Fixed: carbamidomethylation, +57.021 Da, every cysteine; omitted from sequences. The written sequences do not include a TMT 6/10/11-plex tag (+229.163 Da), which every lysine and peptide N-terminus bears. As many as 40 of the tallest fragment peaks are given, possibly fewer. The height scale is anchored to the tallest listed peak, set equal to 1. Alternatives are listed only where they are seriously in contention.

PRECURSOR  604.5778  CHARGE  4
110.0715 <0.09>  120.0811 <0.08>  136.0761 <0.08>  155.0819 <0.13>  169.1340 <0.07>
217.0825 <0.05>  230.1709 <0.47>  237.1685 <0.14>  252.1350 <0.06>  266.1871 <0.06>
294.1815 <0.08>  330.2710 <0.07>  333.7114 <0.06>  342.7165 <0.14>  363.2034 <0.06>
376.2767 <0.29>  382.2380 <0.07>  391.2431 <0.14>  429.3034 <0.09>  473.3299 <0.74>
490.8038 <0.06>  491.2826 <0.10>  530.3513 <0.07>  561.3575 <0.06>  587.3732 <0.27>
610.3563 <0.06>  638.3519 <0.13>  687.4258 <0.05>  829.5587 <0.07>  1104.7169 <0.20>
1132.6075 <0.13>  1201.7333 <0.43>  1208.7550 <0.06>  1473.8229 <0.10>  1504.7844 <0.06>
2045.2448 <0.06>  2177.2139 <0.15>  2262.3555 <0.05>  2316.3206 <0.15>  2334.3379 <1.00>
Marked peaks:
376.2767 → y1 +K
561.3575 → y3 +AN
491.2826 → b3 +GFG
638.3519 → b4 +F
1473.8229 → b9
610.3563 → a4
110.0715 → H immonium
120.0811 → F immonium
136.0761 → Y immonium
230.1709 → whole tag
Sequences that fit:
1) GFGFVSYEKHEDANK | 90%
PTMs: only the fixed ones; Chemical formula: C102[13C]12H170N23[15N]3O31; Monoisotopic mass: 2414.2839 Da; Mass error: -0.7 ppm; Cleavages seen: 5 of 14; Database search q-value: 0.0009; Species: Homo sapiens; Observed mass: 2414.282 Da; Stretches of unproven order: G1-G3, V5-K9, H10-D12, A13-N14

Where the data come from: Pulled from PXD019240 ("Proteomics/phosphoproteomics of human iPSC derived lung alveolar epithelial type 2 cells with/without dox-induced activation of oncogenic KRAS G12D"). This sample is of Homo sapiens origin. Recorded for this sample: strain: iPSC line with NKX2-1 GFP and SFTPC tdTomato reporters; material: iPSC-derived alveolar epithelial type 2 cells; genotype: doxycycline-inducible KRAS G12D in AAVS1; extract: whole proteome; tmt mix: doxycycline vs vehicle. Peptides were produced with trypsin as the protease. MS/MS acquired on Q Exactive HF-X. The software merged each recognised isotope cluster into one peak at charge 1.